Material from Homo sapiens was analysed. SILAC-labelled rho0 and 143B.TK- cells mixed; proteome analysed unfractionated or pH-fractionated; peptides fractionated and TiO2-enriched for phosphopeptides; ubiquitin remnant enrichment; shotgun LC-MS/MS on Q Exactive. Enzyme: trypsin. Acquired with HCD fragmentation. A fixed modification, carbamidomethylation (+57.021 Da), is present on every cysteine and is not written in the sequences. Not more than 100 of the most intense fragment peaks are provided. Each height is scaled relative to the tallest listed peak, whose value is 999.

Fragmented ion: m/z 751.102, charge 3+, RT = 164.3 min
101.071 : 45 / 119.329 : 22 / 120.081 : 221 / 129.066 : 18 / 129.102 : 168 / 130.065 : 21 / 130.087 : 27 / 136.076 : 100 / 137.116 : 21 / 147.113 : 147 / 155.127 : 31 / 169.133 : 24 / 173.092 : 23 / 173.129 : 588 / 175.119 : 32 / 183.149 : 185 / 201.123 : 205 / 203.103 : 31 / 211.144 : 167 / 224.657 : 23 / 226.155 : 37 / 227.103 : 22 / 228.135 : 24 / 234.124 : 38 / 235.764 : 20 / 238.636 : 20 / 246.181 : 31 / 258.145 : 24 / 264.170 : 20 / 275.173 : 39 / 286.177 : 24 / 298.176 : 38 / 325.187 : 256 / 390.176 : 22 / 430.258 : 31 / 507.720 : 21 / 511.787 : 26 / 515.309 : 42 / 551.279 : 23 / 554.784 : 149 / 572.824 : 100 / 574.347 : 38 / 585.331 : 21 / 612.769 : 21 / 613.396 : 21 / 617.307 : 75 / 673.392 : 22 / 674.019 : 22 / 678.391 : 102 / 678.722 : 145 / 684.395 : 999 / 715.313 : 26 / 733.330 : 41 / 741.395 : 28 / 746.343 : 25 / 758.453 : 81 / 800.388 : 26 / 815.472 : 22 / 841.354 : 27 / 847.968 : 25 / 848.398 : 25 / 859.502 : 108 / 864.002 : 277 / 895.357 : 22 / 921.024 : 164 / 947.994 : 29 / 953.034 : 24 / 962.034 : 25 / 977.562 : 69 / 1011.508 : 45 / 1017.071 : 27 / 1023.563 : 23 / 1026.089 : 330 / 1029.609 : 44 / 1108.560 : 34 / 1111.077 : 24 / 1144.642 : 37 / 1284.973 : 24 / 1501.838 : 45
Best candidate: SLPLNPKPFLN[Deamidated]GLTGKPVMVK
Match confidence: 0.99
Alternative assignments: none
PTMs: deamidation on N11
Molecular formula: C105H175N25O27S
Share of listed intensity explained: 72%
Protein's organism: Homo sapiens
Residues whose order the peaks leave open: S1-L2, P8-L10, G12-L13, G15-M19
Assignments: 120.081 is imm. F, 129.102 is y1-H2O, 130.087 is y1-NH3, 147.113 is y1, 173.129 is a2, 183.149 is int LP-CO, 201.123 is b2, 211.144 is int LP, 226.155 is int PK, 228.135 is int LN, 246.181 is y2, 298.176 is b3, 325.187 is int PLN, 430.258 is y8^2, 515.309 is y10^2, 572.824 is y11^2, 684.395 is y19^3, 758.453 is y7, 815.472 is y15^2, 859.502 is y8, 864.002 is y16^2, 921.024 is y17^2, 977.562 is y18^2, 1017.071 is y19-H2O^2, 1026.089 is y19^2, 1029.609 is y10, 1144.642 is y11, 1501.838 is y14